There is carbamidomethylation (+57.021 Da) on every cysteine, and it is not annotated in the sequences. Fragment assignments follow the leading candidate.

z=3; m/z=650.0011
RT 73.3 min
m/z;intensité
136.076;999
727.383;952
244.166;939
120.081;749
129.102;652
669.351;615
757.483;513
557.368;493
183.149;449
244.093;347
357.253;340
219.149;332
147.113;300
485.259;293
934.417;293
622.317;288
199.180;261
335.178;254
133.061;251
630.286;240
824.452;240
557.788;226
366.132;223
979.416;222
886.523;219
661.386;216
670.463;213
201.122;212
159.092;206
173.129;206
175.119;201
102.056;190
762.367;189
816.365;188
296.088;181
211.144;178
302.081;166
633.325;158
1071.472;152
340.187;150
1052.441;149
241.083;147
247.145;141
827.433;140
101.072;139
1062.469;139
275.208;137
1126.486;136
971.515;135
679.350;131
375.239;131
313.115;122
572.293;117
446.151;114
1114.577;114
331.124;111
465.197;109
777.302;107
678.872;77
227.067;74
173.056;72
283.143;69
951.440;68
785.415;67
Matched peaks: y2 (244.166), F immonium (120.081), y1-18 (129.102), y7 (757.483), y5 (557.368), y3 (357.253), y1 (147.113), b8 (934.417), y8 (886.523), E immonium (102.056), b6 (762.367), b2-17 (211.144), b5 (633.325), Q immonium (101.072), b9 (1062.469), b3 (375.239)
Rank 1: KVFEEEGDQESLSILPK (confidence 99%)
Modified residues: none
Chemical formula: C86H138N20O31
Calculated mass: 1946.9837 Da
Mass error: -1.1 ppm
Share of listed intensity explained: 35%
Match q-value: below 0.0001
Neutral mass: 1946.981 Da
Stretches of unproven order: K1-F3, G7-D8, S11-L12, S13-I14

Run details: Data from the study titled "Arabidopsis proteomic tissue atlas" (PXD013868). The sample under study is from Arabidopsis thaliana. Sample details: strain: Columbia-0; genotype: wild type. Digestion enzyme: trypsin. The mass spectrometer used was Q Exactive HF, with HCD as the fragmentation method.